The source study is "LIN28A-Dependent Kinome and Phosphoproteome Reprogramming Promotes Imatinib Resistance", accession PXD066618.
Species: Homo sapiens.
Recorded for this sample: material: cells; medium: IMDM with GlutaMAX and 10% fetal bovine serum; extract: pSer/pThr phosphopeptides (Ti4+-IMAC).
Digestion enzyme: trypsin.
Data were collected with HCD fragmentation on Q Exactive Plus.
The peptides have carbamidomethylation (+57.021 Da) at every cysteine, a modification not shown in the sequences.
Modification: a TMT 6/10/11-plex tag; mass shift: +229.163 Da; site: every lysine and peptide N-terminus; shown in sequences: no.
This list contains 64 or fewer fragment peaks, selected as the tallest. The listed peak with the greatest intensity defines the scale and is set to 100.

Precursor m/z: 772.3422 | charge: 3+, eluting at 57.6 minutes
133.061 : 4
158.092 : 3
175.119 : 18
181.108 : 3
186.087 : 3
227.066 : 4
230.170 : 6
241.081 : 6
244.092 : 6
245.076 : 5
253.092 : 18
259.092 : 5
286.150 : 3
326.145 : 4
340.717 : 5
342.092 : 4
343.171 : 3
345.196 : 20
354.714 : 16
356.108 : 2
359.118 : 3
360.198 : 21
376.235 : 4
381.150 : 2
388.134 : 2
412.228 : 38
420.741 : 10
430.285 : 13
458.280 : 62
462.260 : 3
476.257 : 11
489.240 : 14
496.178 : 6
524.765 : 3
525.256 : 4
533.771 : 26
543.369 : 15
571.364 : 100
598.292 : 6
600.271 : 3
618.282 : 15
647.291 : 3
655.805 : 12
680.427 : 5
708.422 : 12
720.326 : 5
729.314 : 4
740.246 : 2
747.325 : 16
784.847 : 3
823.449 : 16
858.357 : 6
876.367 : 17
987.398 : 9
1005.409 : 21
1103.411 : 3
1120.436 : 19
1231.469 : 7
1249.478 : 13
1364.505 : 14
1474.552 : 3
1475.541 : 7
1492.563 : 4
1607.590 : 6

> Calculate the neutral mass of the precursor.
2314.005 Da, where the mass equals 3 times (m/z − 1.00728).

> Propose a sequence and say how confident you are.
DLIHDQDEDEEEEEGQR
Match probability: 0.99

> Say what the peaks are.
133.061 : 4 unassigned
158.092 : 3 y1-NH3
175.119 : 18 y1
181.108 : 3 unassigned
186.087 : 3 internal GQ
227.066 : 4 internal DE-H2O
230.170 : 6 tag ion
241.081 : 6 internal EE-H2O
244.092 : 6 internal DQ
245.076 : 5 internal DE
253.092 : 18 internal HD
259.092 : 5 internal EE
286.150 : 3 y2-NH3
326.145 : 4 unassigned
340.717 : 5 unassigned
342.092 : 4 unassigned
343.171 : 3 y3-NH3
345.196 : 20 b1
354.714 : 16 b4(2+)
356.108 : 2 unassigned
359.118 : 3 internal DQD
360.198 : 21 y3
376.235 : 4 unassigned
381.150 : 2 internal HDQ
388.134 : 2 internal EEE
412.228 : 38 b5(2+)
420.741 : 10 unassigned
430.285 : 13 a2
458.280 : 62 b2
462.260 : 3 unassigned
476.257 : 11 b6(2+)
489.240 : 14 y4
496.178 : 6 internal HDQD
524.765 : 3 b7-H2O(2+)
525.256 : 4 b7-NH3(2+)
533.771 : 26 b7(2+)
543.369 : 15 a3
571.364 : 100 b3
598.292 : 6 b8(2+)
600.271 : 3 y5-H2O
618.282 : 15 y5
647.291 : 3 b9-NH3(2+)
655.805 : 12 b9(2+)
680.427 : 5 a4
708.422 : 12 b4
720.326 : 5 b10(2+)
729.314 : 4 y6-H2O
740.246 : 2 unassigned
747.325 : 16 y6
784.847 : 3 b11(2+)
823.449 : 16 b5
858.357 : 6 y7-H2O
876.367 : 17 y7
987.398 : 9 y8-H2O
1005.409 : 21 y8
1103.411 : 3 y9-NH3
1120.436 : 19 y9
1231.469 : 7 y10-H2O
1249.478 : 13 y10
1364.505 : 14 y11
1474.552 : 3 y12-H2O
1475.541 : 7 y12-NH3
1492.563 : 4 y12
1607.590 : 6 y13

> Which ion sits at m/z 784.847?
The ion at m/z 784.847 is b11(2+), corresponding to the first 11 residues (DLIHDQDEDEE), charge 2+.

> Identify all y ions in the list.
y1, y3, y4, y5, y6, y7, y8, y9, y10, y11, y12 and y13.